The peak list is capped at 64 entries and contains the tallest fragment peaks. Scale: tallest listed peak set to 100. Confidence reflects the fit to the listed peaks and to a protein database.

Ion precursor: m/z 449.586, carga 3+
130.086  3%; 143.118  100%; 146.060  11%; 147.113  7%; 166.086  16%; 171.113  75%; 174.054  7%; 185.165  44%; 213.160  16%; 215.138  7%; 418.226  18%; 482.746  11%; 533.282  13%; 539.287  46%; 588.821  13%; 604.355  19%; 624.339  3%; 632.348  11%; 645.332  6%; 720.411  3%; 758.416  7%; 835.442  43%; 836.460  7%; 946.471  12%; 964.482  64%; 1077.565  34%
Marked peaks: nothing assigned
Best candidate: unidentified

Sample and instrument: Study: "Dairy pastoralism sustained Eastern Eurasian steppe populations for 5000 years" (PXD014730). Peptides were generated by digestion with trypsin. Mass spectrometer: Q Exactive.